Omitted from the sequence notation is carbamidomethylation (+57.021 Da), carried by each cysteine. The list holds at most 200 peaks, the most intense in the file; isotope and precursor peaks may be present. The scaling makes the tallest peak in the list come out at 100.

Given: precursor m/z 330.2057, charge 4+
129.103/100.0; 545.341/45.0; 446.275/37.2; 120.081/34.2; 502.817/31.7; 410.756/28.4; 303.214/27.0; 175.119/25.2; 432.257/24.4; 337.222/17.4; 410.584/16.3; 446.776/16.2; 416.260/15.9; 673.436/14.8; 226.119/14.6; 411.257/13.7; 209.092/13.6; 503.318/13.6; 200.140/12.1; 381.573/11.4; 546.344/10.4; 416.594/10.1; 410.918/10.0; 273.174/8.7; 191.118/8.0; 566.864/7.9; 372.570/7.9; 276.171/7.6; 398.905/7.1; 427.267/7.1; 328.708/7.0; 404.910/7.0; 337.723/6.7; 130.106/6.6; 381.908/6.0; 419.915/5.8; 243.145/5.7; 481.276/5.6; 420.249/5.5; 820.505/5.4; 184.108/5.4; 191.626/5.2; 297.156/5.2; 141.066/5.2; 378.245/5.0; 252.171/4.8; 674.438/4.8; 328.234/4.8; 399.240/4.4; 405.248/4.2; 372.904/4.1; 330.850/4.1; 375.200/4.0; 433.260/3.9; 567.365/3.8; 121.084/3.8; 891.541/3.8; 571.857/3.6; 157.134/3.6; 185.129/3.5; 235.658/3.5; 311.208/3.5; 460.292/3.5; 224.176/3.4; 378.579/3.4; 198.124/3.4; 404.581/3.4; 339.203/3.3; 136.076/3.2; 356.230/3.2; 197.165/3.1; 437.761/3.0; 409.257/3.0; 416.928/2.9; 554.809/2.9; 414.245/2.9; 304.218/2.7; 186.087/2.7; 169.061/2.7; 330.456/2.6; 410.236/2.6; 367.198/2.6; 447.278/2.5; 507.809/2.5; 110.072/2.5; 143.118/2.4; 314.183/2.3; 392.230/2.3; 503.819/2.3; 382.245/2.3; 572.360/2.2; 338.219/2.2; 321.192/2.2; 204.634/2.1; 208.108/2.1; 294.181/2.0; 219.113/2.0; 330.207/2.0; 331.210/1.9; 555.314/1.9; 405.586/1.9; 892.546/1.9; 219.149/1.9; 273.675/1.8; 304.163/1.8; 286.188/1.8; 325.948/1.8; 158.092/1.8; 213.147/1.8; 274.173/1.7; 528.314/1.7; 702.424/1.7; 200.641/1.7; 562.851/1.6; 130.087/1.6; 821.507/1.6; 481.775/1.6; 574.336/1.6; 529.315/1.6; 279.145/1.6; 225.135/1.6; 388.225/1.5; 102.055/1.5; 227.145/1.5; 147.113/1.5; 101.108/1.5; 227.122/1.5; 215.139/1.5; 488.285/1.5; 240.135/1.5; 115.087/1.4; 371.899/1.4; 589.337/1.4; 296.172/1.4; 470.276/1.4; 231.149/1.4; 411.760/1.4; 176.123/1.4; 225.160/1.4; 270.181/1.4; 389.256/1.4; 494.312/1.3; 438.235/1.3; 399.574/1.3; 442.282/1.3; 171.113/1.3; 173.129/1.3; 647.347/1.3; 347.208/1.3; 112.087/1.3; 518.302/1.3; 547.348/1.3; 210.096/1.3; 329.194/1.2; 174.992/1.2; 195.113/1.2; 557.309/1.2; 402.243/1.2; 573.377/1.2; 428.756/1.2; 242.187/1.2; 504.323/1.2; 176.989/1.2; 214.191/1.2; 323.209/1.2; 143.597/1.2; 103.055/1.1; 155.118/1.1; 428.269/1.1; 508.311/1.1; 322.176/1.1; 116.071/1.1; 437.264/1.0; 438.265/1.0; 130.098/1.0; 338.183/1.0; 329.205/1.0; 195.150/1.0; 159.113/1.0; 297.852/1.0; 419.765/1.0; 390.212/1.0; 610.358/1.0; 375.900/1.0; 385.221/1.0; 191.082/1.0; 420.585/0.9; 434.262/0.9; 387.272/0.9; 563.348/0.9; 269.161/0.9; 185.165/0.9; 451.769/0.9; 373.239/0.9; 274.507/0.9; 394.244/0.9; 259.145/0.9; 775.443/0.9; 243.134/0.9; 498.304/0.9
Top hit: ANKLAFKLEKR
How sure: 0.99
Modified residues: none
Molecular formula: C60H104N18O15
Theoretical neutral mass: 1316.7929 Da
Error: +0.6 ppm
Protein match: Protein LTV1 homolog (LTV1, Q96GA3)
Location: 447-457
Measured neutral mass: 1316.794 Da
Fragment assignments:
101.108 immonium K
102.055 immonium E
112.087 immonium R-NH3
120.081 immonium F
121.084 immonium F isotope
143.597 y2-NH3²⁺
157.134 internal LA-CO
158.092 a2
169.061 b2-NH3
175.119 y1
176.123 y1 isotope
185.129 internal LA
186.087 b2
191.118 internal AF-CO
214.191 internal KL-CO
215.139 internal LE-CO
219.113 internal AF
242.187 internal KL
243.134 internal LE
243.145 internal NK
273.174 y4²⁺
273.675 y4²⁺ isotope
274.173 y6³⁺
274.507 y6³⁺ isotope
276.171 internal FK
286.188 a3
296.172 b3-H2O
297.156 b3-NH3
297.852 y7³⁺
303.214 y2
304.218 y2 isotope
314.183 b3
325.948 precursor-NH3⁴⁺
330.207 precursor⁴⁺
330.456 precursor⁴⁺ isotope
337.222 y5²⁺
337.723 y5²⁺ isotope
339.203 b9³⁺
347.208 internal AFK
356.230 internal NKL
378.245 y9³⁺
378.579 y9³⁺ isotope
389.256 internal FKL
402.243 y6-NH3²⁺
409.257 b4-H2O
410.236 b4-NH3
410.756 y6²⁺
411.257 y6²⁺ isotope
411.760 y6²⁺ 2nd isotope
414.245 y3-H2O
416.260 y10³⁺
416.594 y10³⁺ isotope
416.928 y10³⁺ 2nd isotope
427.267 b4
428.269 b4 isotope
432.257 y3
433.260 y3 isotope
434.262 y3 2nd isotope
437.761 y7-NH3²⁺
438.265 y7-NH3²⁺ isotope
446.275 y7²⁺
446.776 y7²⁺ isotope
447.278 y7²⁺ 2nd isotope
460.292 internal KLAF
481.276 b5-NH3
498.304 b5
502.817 y8²⁺
503.318 y8²⁺ isotope
503.819 y8²⁺ 2nd isotope
504.323 y8²⁺ 3rd isotope
528.314 y4-NH3
545.341 y4
546.344 y4 isotope
547.348 y4 2nd isotope
566.864 y9²⁺
567.365 y9²⁺ isotope
673.436 y5
674.438 y5 isotope
820.505 y6
821.507 y6 isotope
891.541 y7
892.546 y7 isotope

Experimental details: The sample is from Homo sapiens. Conditions of this sample: strain: K562; material: cytoplasmic fraction; extract: total protein; method: nanoLC-MS/MS Q Exactive Plus, data-dependent; fraction: unfractionated. Digested with trypsin. Fragmentation technique: HCD.